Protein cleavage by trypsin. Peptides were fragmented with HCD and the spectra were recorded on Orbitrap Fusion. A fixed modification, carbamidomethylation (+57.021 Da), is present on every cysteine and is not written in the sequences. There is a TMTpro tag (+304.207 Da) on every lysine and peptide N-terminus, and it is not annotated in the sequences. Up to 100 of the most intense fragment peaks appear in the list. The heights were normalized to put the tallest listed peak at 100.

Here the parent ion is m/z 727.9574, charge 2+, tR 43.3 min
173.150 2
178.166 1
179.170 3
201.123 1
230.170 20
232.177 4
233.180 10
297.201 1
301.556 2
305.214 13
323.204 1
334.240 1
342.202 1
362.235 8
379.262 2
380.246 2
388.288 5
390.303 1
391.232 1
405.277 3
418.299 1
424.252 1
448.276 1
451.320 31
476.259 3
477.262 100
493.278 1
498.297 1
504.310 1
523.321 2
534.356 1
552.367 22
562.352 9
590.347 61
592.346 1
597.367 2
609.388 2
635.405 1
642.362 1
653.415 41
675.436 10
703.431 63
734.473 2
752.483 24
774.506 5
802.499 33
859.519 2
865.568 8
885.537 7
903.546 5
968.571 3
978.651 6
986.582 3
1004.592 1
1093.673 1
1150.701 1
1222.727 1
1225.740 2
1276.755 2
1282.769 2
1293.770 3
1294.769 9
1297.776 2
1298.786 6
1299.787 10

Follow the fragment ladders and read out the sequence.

Converting the precursor at m/z 727.9574 (2+) to neutral mass gives 1453.900 Da.

Start at 19.018 (water plus a proton) and follow the y series from the C-terminus:
y1 451.320: +432.302 = K(+304.21)
y2 552.367: +101.047 = T
y3 653.415: +101.048 = T
y4 752.483: +99.068 = V
y5 865.568: +113.085 = L/I
y6 978.651: +113.083 = L/I
y7 1093.673: +115.022 = D
From the last y ion up to MH+: 361.23 = G with the terminal +304.21

b ions: N-terminus first, starting mass one proton (1.007):
b1 362.235: +361.228 = G with the terminal +304.21
b2 477.262: +115.027 = D
b3 590.347: +113.085 = L/I
b4 703.431: +113.084 = L/I
b5 802.499: +99.068 = V
b6 903.546: +101.047 = T
b7 1004.592: +101.046 = T
Mass difference, last b ion to MH+ minus H2O: 432.30 = K(+304.21)

GDIIVTTK matches; calculated mass 1453.900 Da. The steps do not tell L from I, so the letters chosen there are not shown by the ladders.

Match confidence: 99%
Peak labels: 451.320: y(1) | 552.367: y(2) | 653.415: y(3) | 752.483: y(4) | 865.568: y(5) | 978.651: y(6) | 1093.673: y(7) | 362.235: b(1) | 477.262: b(2) | 590.347: b(3) | 703.431: b(4) | 802.499: b(5) | 903.546: b(6) | 1004.592: b(7) | 534.356: y(2)-18 | 635.405: y(3)-18 | 734.473: y(4)-18 | 885.537: b(6)-18 | 986.582: b(7)-18 | 334.240: a(1) | 562.352: a(3) | 675.436: a(4) | 774.506: a(5) | 201.123: internal VT | 342.202: internal DII | 305.214: whole tag